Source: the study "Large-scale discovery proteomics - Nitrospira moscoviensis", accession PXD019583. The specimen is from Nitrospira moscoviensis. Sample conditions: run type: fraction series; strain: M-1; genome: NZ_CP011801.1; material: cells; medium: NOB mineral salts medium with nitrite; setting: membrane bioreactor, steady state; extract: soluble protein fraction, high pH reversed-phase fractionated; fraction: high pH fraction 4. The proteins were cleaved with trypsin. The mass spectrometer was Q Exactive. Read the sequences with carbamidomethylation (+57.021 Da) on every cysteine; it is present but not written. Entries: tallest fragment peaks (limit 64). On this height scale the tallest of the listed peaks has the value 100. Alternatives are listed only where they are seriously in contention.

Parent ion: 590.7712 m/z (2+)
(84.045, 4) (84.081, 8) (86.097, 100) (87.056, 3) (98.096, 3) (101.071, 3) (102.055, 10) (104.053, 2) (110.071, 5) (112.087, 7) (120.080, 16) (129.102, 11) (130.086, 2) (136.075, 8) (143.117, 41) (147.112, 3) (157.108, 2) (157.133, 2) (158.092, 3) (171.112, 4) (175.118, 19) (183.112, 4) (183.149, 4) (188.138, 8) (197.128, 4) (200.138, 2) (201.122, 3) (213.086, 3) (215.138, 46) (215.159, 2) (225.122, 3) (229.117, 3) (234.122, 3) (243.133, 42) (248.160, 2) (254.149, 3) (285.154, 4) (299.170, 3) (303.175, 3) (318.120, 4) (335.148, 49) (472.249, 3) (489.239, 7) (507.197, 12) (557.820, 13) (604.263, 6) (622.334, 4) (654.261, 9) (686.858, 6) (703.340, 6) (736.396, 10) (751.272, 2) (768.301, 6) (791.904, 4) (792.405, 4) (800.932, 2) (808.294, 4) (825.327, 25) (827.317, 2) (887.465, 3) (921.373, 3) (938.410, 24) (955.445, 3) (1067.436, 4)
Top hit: LELGNFGDCR (almost certain, 99%)
Modified residues: only the fixed ones
Backbone bonds with an ion: 7 of 9
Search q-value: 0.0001
Protein: Addiction module killer protein (NITMOv2_0924, A0A0K2G8S4)
Protein positions: 45-54
Protein's organism: Nitrospira moscoviensis
Measured neutral mass: 1179.528 Da
Ions assigned: immonium E-H2O (84.05) | immonium L/I (86.10) | immonium N (87.06) | immonium E (102.06) | immonium R-NH3 (112.09) | immonium F (120.08) | internal LG-CO (143.12) | y1-H2O (157.11) | y1-NH3 (158.09) | internal LG (171.11) | y1 (175.12) | a2 (215.14) | b2-H2O (225.12) | b2 (243.13) | internal LGN (285.15) | y2-NH3 (318.12) | y2 (335.15) | y4 (507.20) | y5 (654.26) | y6-NH3 (751.27) | y6 (768.30) | y7-NH3 (808.29) | y7 (825.33) | y8 (938.41)